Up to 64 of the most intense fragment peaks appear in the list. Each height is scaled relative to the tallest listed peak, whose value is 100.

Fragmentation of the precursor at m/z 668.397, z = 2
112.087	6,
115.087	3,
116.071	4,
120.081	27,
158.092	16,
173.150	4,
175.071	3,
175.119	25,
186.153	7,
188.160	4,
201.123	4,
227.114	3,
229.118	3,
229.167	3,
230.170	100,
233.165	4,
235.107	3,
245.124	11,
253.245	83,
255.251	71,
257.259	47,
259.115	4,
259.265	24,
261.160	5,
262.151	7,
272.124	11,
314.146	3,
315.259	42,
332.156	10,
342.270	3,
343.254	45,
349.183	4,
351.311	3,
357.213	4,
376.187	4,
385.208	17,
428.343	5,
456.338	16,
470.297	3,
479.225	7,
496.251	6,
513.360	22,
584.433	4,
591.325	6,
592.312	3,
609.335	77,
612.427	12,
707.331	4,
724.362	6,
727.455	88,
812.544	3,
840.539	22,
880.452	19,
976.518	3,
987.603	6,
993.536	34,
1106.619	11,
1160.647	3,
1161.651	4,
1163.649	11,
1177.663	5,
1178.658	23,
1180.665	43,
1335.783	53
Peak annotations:
ion	m/z
imm R-NH3	112.087
imm F	120.081
y1-NH3+	158.092
SS internal	175.071
y1+	175.119
DL-CO internal	201.123
DL internal	229.118
intact tag	230.170
LF-CO internal	233.165
FS internal	235.107
y2-NH3+	245.124
LF internal	261.160
y2+	262.151
GVD internal	272.124
a1+	315.259
y3-NH3+	332.156
b1+	343.254
y3+	349.183
DLF internal	376.187
IGVD internal	385.208
a2+	428.343
b2+	456.338
y4-NH3+	479.225
y4+	496.251
b3+	513.360
a4+	584.433
y5-H2O+	591.325
y5-NH3+	592.312
y5+	609.335
b4+	612.427
y6-NH3+	707.331
y6+	724.362
b5+	727.455
a6+	812.544
b6+	840.539
y8+	880.452
y9-NH3+	976.518
b7+	987.603
y9+	993.536
p+	1335.783
Peptide: [TMT6plex]-IIGVDLFSSR, almost certain
Mods: a TMT 6/10/11-plex tag on the N-terminus
Molecular formula: C58[13C]4H103N14[15N]O17
Calculated mass: 1334.7761 Da
Share of listed intensity explained: 67%
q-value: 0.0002
Protein: Alcohol dehydrogenase 1 (KIW84_052486, A0A9D5AHH6)
Residues: 224-233
Species: Pisum sativum
Measured neutral mass: 1334.779 Da

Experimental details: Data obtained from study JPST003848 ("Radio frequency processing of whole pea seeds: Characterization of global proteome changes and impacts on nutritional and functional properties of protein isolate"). Species: Lathyrus oleraceus subsp. oleraceus. Digestion protease: trypsin. Spectra from Q Exactive.